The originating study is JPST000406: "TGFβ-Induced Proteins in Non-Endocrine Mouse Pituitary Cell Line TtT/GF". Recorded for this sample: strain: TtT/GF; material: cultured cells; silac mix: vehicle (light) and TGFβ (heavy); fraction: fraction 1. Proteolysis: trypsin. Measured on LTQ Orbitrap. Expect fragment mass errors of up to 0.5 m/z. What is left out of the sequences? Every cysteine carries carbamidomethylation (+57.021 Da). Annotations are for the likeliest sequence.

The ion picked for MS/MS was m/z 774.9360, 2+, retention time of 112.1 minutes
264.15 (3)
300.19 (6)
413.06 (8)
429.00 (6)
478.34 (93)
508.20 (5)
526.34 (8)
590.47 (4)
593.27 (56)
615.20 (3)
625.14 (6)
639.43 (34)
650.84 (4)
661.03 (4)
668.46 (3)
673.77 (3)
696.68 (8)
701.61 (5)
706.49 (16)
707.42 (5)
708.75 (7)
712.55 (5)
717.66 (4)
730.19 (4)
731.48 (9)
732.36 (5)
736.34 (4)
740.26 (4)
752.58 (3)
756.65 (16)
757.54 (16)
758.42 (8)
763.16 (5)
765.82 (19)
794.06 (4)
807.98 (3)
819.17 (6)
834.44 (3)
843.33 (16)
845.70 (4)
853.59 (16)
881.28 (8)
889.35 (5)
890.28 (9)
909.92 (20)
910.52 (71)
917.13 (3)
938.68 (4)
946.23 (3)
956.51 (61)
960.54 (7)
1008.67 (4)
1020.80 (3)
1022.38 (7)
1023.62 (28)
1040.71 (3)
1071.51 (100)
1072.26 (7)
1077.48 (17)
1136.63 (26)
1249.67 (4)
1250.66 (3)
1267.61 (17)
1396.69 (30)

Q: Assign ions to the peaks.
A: 264.15 -> y2-18; 300.19 -> b3; 413.06 -> b4; 478.34 -> y4; 508.20 -> b5-18; 526.34 -> b5; 593.27 -> y5; 639.43 -> b6; 661.03 -> y12^2+; 668.46 -> a7; 696.68 -> b7; 706.49 -> y6; 707.42 -> y6 isotope; 717.66 -> y13^2+; 765.82 -> p-18^2+; 843.33 -> b8; 853.59 -> y7; 910.52 -> y8; 938.68 -> b9-18; 956.51 -> b9; 1023.62 -> y9; 1071.51 -> b10; 1136.63 -> y10; 1267.61 -> b12; 1396.69 -> b13

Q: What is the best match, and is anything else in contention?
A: DLAILLGM[Oxidation]LDPVEK[Label:13C(6)] (99%)

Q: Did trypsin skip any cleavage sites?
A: Count: 0.

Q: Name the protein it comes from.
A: Peroxiredoxin-6 (Prdx6, O08709), residues 109 to 122.

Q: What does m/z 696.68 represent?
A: The m/z 696.68 peak is b7, meaning the first 7 residues (DLAILLG), charge 1+.